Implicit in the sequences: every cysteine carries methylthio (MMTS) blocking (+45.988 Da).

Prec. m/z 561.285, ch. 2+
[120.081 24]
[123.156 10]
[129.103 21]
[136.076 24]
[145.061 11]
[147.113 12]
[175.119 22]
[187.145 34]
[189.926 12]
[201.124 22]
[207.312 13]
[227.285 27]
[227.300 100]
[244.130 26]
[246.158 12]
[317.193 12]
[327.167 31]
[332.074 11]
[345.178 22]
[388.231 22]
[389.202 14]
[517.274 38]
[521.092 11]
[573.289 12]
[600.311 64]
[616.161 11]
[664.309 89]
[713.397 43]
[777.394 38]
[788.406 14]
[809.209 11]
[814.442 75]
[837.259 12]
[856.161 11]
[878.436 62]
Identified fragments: 175.119 = y1 +R, 246.158 = y2 +A, 317.193 = y3 +A, 388.231 = y4 +A, 517.274 = y5 +E, 664.309 = y6 +M[Oxidation], 777.394 = y7 +I, 389.202 = y7^2+, 878.436 = y8 +T, 145.061 = b2 +SG, 244.130 = b3 +V, 345.178 = b4 +T, 600.311 = y6-CH4SO, 713.397 = y7-CH4SO, 814.442 = y8-CH4SO, 327.167 = b4-H2O, 201.124 = internal VT
Candidate sequences:
1) SGVTIM[Oxidation]EAAAR - 99%
Mods: oxidation on M6
Calculated mass: 1120.5547 Da
Share of listed intensity explained: 62%
Bond coverage: 9 of 10
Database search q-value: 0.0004
Observed mass: 1120.555 Da
Cleavage: one end was not made by the enzyme

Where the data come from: Taxonomy: Arabidopsis thaliana. Recorded for this sample: strain: Col-0; material: seedlings, 7-day-old; extract: streptavidin pull-down of biotinylated proteins, on-bead trypsin digest. The digesting enzyme was trypsin. Measured on Orbitrap Exploris 480 (HCD).